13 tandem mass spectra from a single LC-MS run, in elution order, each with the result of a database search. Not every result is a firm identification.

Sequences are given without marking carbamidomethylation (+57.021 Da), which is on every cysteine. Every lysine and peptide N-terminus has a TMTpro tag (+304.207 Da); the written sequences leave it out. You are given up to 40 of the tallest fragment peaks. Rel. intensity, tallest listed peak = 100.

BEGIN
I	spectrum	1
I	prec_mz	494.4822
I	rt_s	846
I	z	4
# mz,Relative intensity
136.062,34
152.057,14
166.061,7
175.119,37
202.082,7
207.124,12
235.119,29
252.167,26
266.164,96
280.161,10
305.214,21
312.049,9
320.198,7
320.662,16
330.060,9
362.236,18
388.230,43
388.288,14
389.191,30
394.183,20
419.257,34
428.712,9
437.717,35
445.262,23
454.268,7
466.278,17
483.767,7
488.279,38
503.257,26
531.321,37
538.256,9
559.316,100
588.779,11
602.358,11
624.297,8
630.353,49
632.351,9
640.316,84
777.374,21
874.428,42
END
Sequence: GGS[Phospho]AAATSNPHHDNVR
Est. probability: 0.99
PTMs: phosphorylation on S3
Molecular formula: C71[13C]7H125N26[15N]2O30P
Theoretical neutral mass: 1973.9030 Da
Intensity explained: 66%
Protein match: Mitochondrial fission factor (Mff, Q6PCP5)
Protein positions: 205-220
Organism: Mus musculus
Measured neutral mass: 1973.900 Da
Assignments: 175.12 (y(1)); 388.23 (y(3)); 503.26 (y(4)); 640.32 (y(5)); 320.66 (y(5) 2+); 777.37 (y(6)); 389.19 (y(6) 2+); 874.43 (y(7)); 437.72 (y(7) 2+); 538.26 (y(9) 2+); 588.78 (y(10) 2+); 624.30 (y(11) 2+); 362.24 (b(1)); 419.26 (b(2)); 428.71 (y(7)-H2O 2+); 488.28 (b(3)-H3PO4); 559.32 (b(4)-H3PO4); 630.35 (b(5)-H3PO4); 202.08 (internal-SN); 207.12 (internal-PH-CO); 235.12 (internal-PH); 305.21 (tag ion)

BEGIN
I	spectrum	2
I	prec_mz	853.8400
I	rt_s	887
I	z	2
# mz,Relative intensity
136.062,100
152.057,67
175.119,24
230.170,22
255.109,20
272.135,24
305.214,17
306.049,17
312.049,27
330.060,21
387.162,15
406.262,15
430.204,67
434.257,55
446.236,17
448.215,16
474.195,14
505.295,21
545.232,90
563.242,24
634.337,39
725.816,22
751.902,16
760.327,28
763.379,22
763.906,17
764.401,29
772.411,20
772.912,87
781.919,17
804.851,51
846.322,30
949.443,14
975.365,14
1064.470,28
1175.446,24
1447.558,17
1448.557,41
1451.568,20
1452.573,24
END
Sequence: not identified
Measured neutral mass: 1705.665 Da

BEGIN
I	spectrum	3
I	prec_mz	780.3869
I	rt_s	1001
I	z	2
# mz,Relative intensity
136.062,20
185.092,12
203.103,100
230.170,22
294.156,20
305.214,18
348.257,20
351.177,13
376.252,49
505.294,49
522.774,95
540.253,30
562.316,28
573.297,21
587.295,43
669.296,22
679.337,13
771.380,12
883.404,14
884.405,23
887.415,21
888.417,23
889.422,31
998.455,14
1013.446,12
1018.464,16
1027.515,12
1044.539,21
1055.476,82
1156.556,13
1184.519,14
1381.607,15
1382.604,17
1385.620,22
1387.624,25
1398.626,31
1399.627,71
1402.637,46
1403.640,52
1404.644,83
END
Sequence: unknown
Measured neutral mass: 1558.759 Da

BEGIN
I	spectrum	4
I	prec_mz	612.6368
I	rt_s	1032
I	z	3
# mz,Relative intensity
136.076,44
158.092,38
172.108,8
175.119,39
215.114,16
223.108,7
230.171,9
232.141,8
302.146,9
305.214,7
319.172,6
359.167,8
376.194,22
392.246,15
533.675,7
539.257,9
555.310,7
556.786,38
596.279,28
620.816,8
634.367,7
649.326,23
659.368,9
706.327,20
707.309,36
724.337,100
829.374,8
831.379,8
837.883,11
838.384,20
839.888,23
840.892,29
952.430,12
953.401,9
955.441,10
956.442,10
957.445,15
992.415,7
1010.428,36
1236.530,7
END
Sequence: no confident match
Measured neutral mass: 1834.889 Da

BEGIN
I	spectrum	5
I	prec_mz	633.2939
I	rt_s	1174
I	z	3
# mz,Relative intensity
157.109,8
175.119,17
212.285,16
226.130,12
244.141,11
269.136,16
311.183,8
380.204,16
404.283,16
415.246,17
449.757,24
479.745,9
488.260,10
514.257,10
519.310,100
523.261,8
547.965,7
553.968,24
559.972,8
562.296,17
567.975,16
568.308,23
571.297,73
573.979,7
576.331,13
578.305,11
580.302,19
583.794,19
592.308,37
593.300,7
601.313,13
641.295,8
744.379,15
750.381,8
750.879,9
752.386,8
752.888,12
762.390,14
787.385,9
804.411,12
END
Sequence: VDGPRS[Phospho]PSYGRS[Phospho]R
Est. probability: 0.85
Other contenders: VDGPRS[Phospho]PS[Phospho]YGRSR (0.10)
Positional isomers that this scan does not fully resolve.
PTMs: phosphorylation on S6 and phosphorylation on S12
Molecular formula: C67[13C]7H123N23[15N]2O29P2
Theoretical neutral mass: 1896.8569 Da
Intensity explained: 34%
Protein match: Serine/arginine-rich splicing factor 1 (Srsf1, Q6PDM2)
Protein positions: 194-206
Organism: Mus musculus
Measured neutral mass: 1896.860 Da
Assignments for the first candidate: 175.12 (y(1)); 404.28 (b(1)); 519.31 (b(2)); 576.33 (b(3)); 415.25 (b(5) 2+); 157.11 (y(1)-H2O); 244.14 (y(2)-H3PO4); 804.41 (y(7)-H3PO4); 641.30 (y(11)-H3PO4 2+); 449.76 (b(6)-H3PO4 2+); 311.18 (internal-GPR)

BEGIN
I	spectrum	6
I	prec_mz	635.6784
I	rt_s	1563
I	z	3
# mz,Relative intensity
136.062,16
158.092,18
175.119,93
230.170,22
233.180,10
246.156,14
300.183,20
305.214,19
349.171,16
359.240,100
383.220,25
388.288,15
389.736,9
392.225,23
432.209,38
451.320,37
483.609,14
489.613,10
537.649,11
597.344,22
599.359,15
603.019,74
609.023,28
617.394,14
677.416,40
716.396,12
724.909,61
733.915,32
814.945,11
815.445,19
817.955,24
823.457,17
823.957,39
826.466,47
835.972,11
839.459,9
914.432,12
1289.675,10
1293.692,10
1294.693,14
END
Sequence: KREQS[Phospho]NDIAR
Est. probability: 0.85
PTMs: phosphorylation on S5
Molecular formula: C64[13C]14H136N21[15N]4O27P
Theoretical neutral mass: 1904.0126 Da
Intensity explained: 39%
Protein match: Chromobox protein homolog 5 (Cbx5, Q61686)
Protein positions: 106-115
Organism: Mus musculus
Measured neutral mass: 1904.013 Da
Assignments: 175.12 (y(1)); 246.16 (y(2)); 359.24 (y(3)); 716.40 (b(6) 2+); 158.09 (y(1)-NH3); 914.43 (y(8)-H3PO4); 724.91 (b(7)-H3PO4 2+); 603.02 (prec-H3PO4 3+); 305.21 (tag ion)

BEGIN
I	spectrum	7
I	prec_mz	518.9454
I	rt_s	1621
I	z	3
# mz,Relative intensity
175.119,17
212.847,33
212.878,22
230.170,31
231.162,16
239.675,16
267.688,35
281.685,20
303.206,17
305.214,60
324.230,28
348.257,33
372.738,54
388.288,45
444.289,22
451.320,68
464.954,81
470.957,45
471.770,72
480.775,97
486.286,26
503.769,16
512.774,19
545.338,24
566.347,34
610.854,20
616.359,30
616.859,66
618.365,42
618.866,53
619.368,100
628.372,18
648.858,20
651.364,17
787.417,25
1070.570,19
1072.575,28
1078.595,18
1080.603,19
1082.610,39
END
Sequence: not identified
Measured neutral mass: 1553.814 Da

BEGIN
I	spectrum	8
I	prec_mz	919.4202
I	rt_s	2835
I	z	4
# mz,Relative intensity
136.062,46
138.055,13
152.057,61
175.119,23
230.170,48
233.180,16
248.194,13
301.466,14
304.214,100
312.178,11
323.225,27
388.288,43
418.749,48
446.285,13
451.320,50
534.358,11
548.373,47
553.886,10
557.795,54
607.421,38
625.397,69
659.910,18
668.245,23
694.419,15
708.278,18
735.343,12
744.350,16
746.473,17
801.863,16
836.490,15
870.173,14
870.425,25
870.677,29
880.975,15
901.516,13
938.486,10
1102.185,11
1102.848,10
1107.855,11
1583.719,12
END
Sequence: not identified
Measured neutral mass: 3673.652 Da

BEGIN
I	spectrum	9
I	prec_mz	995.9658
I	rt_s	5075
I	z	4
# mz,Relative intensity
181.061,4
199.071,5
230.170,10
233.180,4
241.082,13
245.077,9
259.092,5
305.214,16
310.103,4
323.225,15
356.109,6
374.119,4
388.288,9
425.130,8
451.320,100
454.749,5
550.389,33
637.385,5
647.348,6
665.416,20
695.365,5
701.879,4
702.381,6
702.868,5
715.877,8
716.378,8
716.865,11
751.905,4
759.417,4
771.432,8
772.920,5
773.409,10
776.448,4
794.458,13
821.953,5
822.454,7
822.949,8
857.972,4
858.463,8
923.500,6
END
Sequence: none found
Measured neutral mass: 3979.834 Da

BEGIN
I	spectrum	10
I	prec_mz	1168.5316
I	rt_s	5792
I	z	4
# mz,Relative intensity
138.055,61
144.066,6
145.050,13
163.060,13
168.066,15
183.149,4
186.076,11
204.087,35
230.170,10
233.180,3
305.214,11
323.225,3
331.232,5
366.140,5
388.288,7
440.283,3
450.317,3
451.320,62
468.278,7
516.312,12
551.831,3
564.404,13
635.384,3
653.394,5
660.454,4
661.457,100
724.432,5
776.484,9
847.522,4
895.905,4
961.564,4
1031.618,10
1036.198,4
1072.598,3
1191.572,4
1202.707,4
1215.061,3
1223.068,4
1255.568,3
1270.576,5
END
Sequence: no reliable match
Measured neutral mass: 4670.097 Da

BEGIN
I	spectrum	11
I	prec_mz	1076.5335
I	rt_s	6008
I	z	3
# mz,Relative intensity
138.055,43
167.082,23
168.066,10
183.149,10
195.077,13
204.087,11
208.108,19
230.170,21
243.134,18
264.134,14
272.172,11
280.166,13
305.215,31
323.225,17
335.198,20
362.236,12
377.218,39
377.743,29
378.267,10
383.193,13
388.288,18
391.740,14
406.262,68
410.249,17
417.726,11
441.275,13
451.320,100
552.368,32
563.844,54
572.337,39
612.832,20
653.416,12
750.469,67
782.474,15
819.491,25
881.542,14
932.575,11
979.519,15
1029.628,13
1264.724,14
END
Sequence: unassigned
Measured neutral mass: 3226.579 Da

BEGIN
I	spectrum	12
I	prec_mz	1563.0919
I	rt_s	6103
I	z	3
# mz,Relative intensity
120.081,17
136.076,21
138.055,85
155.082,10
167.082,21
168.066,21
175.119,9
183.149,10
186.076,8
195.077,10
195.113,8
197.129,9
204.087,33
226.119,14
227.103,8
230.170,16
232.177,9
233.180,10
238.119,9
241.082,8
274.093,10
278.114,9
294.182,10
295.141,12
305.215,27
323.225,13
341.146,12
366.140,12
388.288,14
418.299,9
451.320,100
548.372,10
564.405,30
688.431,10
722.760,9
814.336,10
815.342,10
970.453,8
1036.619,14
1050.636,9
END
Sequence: no reliable match
Measured neutral mass: 4686.254 Da

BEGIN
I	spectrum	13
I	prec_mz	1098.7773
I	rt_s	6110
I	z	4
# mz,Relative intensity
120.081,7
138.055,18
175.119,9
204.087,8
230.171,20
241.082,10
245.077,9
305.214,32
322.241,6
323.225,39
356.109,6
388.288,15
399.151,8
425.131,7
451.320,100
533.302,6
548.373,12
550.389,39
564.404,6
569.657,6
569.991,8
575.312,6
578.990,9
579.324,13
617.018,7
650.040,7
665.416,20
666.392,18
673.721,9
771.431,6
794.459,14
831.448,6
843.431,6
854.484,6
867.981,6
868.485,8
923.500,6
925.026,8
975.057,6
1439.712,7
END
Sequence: unassigned
Measured neutral mass: 4391.080 Da

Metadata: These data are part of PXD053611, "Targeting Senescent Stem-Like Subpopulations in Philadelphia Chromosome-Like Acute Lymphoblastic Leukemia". The sample originates from Mus musculus. The study looks for mechanisms of therapeutic escape in CRLF2-rearranged Ph-like acute lymphoblastic leukemia patient-derived xenografts treated in vivo with the JAK inhibitor ruxolitinib. Leukemia cells harvested at five treatment timepoints from two xenograft models were combined in one TMT16 phosphoproteomics pool. The pool was fractionated, and each run is one fraction. Conditions of this sample: run type: fraction series; material: leukemia cells from xenograft; health: CRLF2-rearranged Ph-like B-cell acute lymphoblastic leukemia; treatment: ruxolitinib in vivo; extract: TiO2 phosphopeptide enrichment; mixed channels: ruxolitinib 0, 3, 7, 28, 56 days in two xenograft models; fraction: 14. Proteolytic enzyme: trypsin. How were the spectra acquired? On Q Exactive HF, using HCD.